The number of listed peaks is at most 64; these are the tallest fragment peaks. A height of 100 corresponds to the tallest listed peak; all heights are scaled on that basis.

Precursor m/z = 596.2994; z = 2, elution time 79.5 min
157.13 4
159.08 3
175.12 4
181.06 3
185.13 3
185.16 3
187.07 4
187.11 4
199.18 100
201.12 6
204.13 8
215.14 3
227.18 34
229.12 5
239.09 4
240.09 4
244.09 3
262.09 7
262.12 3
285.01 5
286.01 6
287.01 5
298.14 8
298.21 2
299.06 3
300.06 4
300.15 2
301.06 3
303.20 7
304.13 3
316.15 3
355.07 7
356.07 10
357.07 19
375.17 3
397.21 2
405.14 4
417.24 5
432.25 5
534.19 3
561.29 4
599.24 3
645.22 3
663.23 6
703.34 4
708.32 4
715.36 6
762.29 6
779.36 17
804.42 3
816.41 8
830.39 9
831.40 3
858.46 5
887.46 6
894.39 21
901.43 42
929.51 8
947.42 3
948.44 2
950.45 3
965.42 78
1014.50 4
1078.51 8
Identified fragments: 157.13 -> internal IA-CO; 159.08 -> internal AD-CO; 185.13 -> internal IA; 187.07 -> internal AD; 187.11 -> y2-NH3; 199.18 -> a2; 201.12 -> internal EV-CO; 204.13 -> y2; 227.18 -> b2; 229.12 -> internal EV; 298.21 -> b3; 300.15 -> internal IAD; 303.20 -> y3; 405.14 -> internal ADAM[Oxidation]; 432.25 -> y4; 561.29 -> y5; 708.32 -> y6; 715.36 -> y7-CH4SO; 779.36 -> y7; 830.39 -> y8-CH4SO; 894.39 -> y8; 901.43 -> y9-CH4SO; 947.42 -> y9-H2O; 965.42 -> y9; 1014.50 -> y10-CH4SO; 1078.51 -> y10
Candidate peptides:
- IIADAM[Oxidation]EEVGK - 99%
Theoretical neutral mass: 1190.5853 Da
Precursor error: -0.9 ppm
Cleavages seen: 9 of 10
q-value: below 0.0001
Taxon: Aquifex aeolicus

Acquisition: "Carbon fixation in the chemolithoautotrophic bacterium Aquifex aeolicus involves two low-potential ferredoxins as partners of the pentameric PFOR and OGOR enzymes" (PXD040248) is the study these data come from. The sample comes from Aquifex aeolicus. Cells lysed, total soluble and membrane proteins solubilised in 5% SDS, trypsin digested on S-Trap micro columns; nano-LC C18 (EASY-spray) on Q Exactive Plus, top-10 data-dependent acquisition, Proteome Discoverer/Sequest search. The peptides result from digestion with trypsin. How were the ions fragmented? By HCD.